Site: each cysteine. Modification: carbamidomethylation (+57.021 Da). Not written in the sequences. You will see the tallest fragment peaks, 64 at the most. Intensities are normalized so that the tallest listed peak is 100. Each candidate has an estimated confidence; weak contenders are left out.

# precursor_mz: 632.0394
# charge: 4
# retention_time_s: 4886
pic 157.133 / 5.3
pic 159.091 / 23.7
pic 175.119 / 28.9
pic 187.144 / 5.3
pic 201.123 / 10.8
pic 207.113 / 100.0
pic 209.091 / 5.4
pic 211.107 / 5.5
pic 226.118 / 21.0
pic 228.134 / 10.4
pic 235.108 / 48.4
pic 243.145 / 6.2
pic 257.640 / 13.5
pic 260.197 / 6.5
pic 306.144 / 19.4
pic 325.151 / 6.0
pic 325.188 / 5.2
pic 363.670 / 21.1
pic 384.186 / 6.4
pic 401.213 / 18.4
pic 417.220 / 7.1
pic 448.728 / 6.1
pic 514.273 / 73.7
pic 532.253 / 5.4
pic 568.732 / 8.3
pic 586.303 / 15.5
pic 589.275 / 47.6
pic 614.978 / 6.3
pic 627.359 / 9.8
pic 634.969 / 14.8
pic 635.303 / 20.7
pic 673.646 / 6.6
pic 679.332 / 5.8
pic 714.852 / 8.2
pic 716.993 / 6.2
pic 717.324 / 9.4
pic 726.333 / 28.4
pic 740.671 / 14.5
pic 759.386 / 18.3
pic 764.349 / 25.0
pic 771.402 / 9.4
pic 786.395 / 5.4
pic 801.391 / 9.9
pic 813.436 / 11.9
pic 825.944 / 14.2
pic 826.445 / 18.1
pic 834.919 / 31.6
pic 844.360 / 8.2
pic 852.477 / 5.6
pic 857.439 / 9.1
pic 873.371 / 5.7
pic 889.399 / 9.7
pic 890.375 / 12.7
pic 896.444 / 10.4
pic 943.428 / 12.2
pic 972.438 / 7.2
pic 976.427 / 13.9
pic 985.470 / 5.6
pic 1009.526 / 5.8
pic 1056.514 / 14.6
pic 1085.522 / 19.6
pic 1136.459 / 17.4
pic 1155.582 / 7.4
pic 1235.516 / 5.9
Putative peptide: AYAAMDSRPDVLVCSYHGMPER
Reliability: very strong
PTMs: only the fixed ones
Monoisotopic mass: 2524.1297 Da
Mass error: -0.5 ppm
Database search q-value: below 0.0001
Protein match: Ferrochelatase (hemH, Q5LWM0)
Location: 184-205
Organism: Ruegeria pomeroyi
Observed mass: 2524.128 Da
Ion assignments: y1 175.119 | a2 207.113 | b2 235.108 | b3 306.144 | y6++ 363.670 | y3-NH3 384.186 | y3 401.213 | y4 532.253 | y9++ 568.732 | y5 589.275 | y16+++ 634.969 | y16+++ 13C 635.303 | y18+++ 716.993 | y18+++ 13C 717.324 | y6 726.333 | y19+++ 740.671 | y20+++ 764.349 | y7 889.399 | y16-NH3++ 943.428 | y8 976.427 | y9 1136.459 | y10 1235.516

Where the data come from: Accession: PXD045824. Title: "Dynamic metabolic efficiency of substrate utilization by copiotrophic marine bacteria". Species in the dataset: Alteromonas macleodii and Ruegeria pomeroyi DSS-3. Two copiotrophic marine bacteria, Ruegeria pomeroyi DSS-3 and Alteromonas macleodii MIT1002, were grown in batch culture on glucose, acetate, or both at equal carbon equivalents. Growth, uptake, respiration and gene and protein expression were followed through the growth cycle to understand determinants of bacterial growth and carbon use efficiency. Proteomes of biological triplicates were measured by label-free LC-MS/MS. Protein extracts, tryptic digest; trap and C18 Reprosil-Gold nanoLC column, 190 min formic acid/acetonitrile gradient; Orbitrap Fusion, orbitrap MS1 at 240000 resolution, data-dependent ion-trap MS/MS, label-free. Proteins were cut into peptides with trypsin. For these measurements the instrument was Orbitrap Fusion.